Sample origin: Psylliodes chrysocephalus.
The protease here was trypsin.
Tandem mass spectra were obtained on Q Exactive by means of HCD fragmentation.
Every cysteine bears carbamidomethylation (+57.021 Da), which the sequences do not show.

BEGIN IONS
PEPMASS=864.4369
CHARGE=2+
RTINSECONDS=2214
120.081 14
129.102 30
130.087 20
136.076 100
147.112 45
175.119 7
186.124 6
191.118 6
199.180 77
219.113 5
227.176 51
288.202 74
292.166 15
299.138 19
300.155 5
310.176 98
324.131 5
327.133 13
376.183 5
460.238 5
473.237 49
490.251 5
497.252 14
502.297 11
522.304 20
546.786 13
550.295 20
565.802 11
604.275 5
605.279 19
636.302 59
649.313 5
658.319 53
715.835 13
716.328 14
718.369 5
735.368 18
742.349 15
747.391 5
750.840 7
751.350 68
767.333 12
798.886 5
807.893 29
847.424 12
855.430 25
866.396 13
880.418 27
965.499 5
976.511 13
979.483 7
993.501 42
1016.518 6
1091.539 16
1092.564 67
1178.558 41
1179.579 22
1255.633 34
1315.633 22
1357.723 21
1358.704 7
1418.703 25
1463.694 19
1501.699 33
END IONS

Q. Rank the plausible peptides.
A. IIADHSDQLVYYYK
P(correct): 0.99
Other candidates: none found

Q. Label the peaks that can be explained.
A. y1 = 147.11; y2 = 310.18; y3 = 473.24; y4 = 636.30; y5 = 735.37; y7 = 976.51; y8 = 1091.54; y9 = 1178.56; y10 = 1315.63; y10++ = 658.32; y11++ = 715.84; y12 = 1501.70; y12++ = 751.35; y13++ = 807.89; b2 = 227.18; b5 = 550.30; b8 = 880.42; b9 = 993.50; b9++ = 497.25; b10 = 1092.56; b10++ = 546.79; b11 = 1255.63; b12 = 1418.70; y1-H2O = 129.10; y1-NH3 = 130.09; y2-H2O = 292.17; y10-H2O++ = 649.31; y12-H2O++ = 742.35; y13-H2O++ = 798.89; a2 = 199.18; a5 = 522.30; a9 = 965.50; precursor-H2O++ = 855.43; YY-CO internal = 299.14; IAD internal = 300.16; ADH internal = 324.13; YY internal = 327.13; imm. Y = 136.08

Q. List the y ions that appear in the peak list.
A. y1, y2, y3, y4, y5, y7, y8, y9, y10, y11, y12 and y13.

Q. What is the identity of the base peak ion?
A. What appears at m/z 136.076 is imm. Y, namely the immonium ion of tyrosine.

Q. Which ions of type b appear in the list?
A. b2, b5, b8, b9, b10, b11 and b12.